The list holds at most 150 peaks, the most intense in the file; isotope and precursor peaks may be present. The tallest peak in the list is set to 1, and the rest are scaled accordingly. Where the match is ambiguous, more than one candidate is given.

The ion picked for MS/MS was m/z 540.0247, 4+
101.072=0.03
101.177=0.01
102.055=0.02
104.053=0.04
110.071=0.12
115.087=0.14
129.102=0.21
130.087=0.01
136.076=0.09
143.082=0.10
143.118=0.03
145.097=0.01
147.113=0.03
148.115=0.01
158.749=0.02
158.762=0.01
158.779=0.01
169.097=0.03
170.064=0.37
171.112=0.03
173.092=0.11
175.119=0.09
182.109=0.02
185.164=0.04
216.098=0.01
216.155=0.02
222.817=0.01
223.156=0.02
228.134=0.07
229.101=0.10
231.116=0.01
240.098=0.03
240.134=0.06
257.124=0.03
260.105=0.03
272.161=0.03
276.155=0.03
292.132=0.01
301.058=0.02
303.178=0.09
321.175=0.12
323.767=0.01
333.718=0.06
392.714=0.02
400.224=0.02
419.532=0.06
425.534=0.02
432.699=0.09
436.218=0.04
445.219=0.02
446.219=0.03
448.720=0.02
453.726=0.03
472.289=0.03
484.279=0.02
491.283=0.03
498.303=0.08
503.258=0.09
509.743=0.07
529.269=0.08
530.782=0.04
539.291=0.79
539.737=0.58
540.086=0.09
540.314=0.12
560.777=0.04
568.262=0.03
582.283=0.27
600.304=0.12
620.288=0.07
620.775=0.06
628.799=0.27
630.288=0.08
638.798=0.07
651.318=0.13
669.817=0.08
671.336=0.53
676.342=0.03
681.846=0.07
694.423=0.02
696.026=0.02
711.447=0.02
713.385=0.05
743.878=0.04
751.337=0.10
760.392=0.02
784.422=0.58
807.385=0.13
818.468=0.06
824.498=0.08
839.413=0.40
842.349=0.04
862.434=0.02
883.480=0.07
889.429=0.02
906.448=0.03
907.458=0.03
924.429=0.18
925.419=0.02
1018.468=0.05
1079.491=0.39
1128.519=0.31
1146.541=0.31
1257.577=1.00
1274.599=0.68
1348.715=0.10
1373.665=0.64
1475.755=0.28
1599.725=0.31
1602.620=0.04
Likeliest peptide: AAEKEAALVQQEEEKAEQR
Confidence: 99%
Monoisotopic mass: 2156.0709 Da
Error: -0.6 ppm
Intensity explained: 46%
Protein: Spliceosome associated factor 3, U4/U6 recycling protein (SART3, Q15020)
Residues: 583-601
Protein's organism: Homo sapiens
Order not fixed by the main ion series: E3-K4, E14-K15, A16-E17
Annotated peaks:
101.072: Q immonium
102.055: E immonium
115.087: a2
143.082: b2
175.119: y1
228.134: internal VQ
257.124: internal QQ
303.178: y2
392.714: b8 2+
400.224: b4
425.534: y10 3+
436.218: y7-H2O 2+
445.219: y7 2+
503.258: y4
509.743: y8 2+
529.269: b5
582.283: b6-H2O
600.304: b6
628.799: y10-H2O 2+
671.336: b7
696.026: y18 3+
743.878: y12 2+
760.392: y6
784.422: b8
883.480: b9
889.429: y7
1018.468: y8
1128.519: y9-H2O
1146.541: y9
1257.577: y10-NH3
1274.599: y10
1373.665: y11

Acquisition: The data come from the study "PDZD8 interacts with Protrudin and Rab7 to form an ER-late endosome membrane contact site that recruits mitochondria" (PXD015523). Sampled organism(s): Homo sapiens. Recorded for this sample: strain: HCT116; material: cells; treatment: DSP crosslinking; extract: immunoprecipitation, on-bead tryptic digest. Digest: trypsin. Recorded on Q Exactive Plus. Fragments with a clear isotope pattern were recalculated as singly charged ions.